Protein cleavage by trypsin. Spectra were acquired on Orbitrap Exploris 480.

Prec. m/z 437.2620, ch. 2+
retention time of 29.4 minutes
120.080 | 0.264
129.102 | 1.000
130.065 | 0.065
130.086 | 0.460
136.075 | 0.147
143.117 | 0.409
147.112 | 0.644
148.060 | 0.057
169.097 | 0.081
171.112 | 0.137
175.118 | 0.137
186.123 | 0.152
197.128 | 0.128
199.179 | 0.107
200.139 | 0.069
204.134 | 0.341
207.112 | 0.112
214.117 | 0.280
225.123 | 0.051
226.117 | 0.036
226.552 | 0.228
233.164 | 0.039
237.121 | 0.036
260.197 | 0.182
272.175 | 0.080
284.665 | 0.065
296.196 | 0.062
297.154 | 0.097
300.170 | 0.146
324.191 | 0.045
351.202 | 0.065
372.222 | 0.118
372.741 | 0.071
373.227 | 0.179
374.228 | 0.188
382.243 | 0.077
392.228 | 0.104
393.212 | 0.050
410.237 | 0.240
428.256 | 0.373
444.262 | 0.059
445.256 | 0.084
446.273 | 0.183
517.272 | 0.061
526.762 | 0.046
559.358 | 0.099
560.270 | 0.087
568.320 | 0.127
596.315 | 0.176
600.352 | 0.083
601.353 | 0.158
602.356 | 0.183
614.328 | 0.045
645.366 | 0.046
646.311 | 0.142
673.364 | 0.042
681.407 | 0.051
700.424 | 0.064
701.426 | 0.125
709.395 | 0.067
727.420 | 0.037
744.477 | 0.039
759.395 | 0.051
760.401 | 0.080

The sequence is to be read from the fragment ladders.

The precursor at m/z 437.2620, charge 2+, has a neutral mass of 872.509 Da.

y series read C-terminus first; origin at water plus a proton (19.018):
y1 147.112: +128.094 = K
y2 260.197: +113.085 = L/I
y3 446.273: +186.076 = W
y4 559.358: +113.085 = L/I
y6 744.477: +185.119 = a gap that could be G + K
From the final y ion to the full peptide (MH+): 129.04 = E

Stepping through the b ions from the N-terminus, beginning from a proton (1.007):
b 428.256: +427.249 = a gap of unknown composition
b 614.328: +186.072 = W
b 727.420: +113.092 = L/I
Last b ion to whole peptide (MH+, less water): 128.09 = K

So far the sequence reads E[185.119 Da]LWLK, with masses in place of the unread parts. Leu and Ile weigh the same, so both are written L.

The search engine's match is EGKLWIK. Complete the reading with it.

- GK: calculated 185.116, observed 185.119
Peptide mass: 872.512 Da (calculated).

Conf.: 0.99
Peak assignments: 147.112 (y1); 260.197 (y2); 446.273 (y3); 559.358 (y4); 744.477 (y6); 372.741 (y6 2+); 428.256 (b4); 614.328 (b5); 727.420 (b6); 129.102 (y1-H2O); 130.086 (y1-NH3); 297.154 (b3-H2O); 410.237 (b4-H2O); 596.315 (b5-H2O); 709.395 (b6-H2O)